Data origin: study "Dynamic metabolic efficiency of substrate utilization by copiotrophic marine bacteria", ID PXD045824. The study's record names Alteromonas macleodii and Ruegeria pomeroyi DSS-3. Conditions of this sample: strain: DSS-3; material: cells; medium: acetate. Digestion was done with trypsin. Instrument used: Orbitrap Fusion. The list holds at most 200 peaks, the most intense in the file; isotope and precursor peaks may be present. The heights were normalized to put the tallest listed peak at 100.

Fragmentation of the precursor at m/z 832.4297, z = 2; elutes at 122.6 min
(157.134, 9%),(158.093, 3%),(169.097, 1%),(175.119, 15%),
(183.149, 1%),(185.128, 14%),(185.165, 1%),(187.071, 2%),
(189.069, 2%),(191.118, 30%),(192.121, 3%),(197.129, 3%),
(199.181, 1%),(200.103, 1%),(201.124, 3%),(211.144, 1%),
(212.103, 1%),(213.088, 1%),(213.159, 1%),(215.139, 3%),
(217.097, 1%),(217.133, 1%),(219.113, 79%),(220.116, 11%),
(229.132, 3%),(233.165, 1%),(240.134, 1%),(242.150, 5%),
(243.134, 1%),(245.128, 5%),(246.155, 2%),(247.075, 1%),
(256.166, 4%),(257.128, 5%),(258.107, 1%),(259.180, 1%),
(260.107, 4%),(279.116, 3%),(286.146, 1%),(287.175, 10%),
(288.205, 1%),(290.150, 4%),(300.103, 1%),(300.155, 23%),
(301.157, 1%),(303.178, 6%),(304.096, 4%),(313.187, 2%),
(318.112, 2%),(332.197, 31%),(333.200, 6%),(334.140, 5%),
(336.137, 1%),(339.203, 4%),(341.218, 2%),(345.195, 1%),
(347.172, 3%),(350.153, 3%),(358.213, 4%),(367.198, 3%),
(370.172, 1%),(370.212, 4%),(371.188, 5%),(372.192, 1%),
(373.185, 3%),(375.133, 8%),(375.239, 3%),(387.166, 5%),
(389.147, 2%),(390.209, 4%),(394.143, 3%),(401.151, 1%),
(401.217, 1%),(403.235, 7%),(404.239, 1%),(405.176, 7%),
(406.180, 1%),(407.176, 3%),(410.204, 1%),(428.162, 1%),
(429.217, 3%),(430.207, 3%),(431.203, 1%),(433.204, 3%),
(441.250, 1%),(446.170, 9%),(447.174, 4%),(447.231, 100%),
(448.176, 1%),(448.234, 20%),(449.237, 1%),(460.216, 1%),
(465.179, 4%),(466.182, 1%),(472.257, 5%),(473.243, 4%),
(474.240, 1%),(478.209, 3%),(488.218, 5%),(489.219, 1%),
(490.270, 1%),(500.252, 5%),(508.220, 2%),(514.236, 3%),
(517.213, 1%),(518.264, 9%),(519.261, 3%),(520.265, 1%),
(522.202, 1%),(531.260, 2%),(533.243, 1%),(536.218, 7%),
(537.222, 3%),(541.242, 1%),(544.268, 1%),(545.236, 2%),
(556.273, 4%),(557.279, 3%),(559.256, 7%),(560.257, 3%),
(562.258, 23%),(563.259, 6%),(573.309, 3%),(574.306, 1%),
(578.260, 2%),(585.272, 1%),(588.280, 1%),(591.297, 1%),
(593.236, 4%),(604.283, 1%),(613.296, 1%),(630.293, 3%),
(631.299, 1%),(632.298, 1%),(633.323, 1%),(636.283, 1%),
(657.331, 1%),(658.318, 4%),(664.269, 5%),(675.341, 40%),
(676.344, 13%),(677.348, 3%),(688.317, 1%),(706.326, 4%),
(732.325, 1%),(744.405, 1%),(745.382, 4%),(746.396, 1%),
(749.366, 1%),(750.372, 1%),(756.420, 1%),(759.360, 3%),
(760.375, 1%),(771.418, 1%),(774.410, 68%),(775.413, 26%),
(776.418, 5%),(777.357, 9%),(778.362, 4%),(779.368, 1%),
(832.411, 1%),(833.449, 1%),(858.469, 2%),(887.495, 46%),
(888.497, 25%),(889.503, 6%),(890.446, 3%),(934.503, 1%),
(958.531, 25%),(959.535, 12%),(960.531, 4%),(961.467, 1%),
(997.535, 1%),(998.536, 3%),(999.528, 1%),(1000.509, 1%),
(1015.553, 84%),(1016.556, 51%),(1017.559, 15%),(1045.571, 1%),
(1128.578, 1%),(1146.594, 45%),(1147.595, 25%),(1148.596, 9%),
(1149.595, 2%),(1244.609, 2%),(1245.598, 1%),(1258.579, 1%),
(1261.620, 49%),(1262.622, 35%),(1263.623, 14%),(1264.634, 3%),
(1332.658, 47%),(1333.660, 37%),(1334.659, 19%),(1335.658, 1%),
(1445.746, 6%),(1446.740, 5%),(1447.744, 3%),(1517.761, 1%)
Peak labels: 157.134 is int(AI-28), 158.093 is y1-17, 175.119 is y1, 185.128 is int(AI), 185.165 is int(IV-28), 187.071 is int(AD), 189.069 is int(MG), 191.118 is a2, 192.121 is a2+i, 213.159 is int(IV), 219.113 is b2, 220.116 is b2+i, 229.132 is y2-17, 242.150 is int(GAI), 246.155 is y2, 247.075 is int(DM), 256.166 is int(AIA), 260.107 is int(MGA), 300.155 is int(IAD), 301.157 is int(IAD)+i, 303.178 is y3, 304.096 is int(DMG), 318.112 is int(ADM), 332.197 is b3, 333.200 is b3+i, 341.218 is int(GAIV), 373.185 is y4-17, 375.133 is int(ADMG), 375.239 is a4, 390.209 is y4, 403.235 is b4, 404.239 is b4+i, 429.217 is y5-18, 430.207 is y5-17, 447.231 is y5, 448.234 is y5+i, 449.237 is y5+2i, 500.252 is b5-18, 518.264 is b5, 545.236 is y6-17, 562.258 is y6, 563.259 is y6+i, 657.331 is y7-18, 658.318 is y7-17, 675.341 is y7, 676.344 is y7+i, 677.348 is y7+2i, 688.317 is b7-18, 706.326 is b7, 749.366 is a8, 750.372 is a8+i, 774.410 is y8, 775.413 is y8+i, 776.418 is y8+2i, 777.357 is b8, 778.362 is b8+i, 779.368 is b8+2i, 887.495 is y9, 888.497 is y9+i, 889.503 is y9+2i, 890.446 is b9, 958.531 is y10, 959.535 is y10+i, 960.531 is y10+2i, 997.535 is y11-18, 1015.553 is y11, 1016.556 is y11+i, 1017.559 is y11+2i, 1128.578 is y12-18, 1146.594 is y12, 1147.595 is y12+i, 1148.596 is y12+2i, 1149.595 is y12+3i, 1261.620 is y13, 1262.622 is y13+i, 1263.623 is y13+2i, 1264.634 is y13+3i, 1332.658 is y14, 1333.660 is y14+i, 1334.659 is y14+2i, 1335.658 is y14+3i, 1445.746 is y15, 1446.740 is y15+i, 1447.744 is y15+2i
Rank 1: FAIADMGAIVLDGSGAR [confident]
Molecular formula: C72H118N20O23S; Precursor mass error: +2.9 ppm; Explained intensity: 82%; Backbone bonds with an ion: 15 of 16; From protein: Sterol carrier family protein (SPO1415, Q5LTJ9); Position in protein: 27-43; Species: Ruegeria pomeroyi; Order taken from the database: F1-A2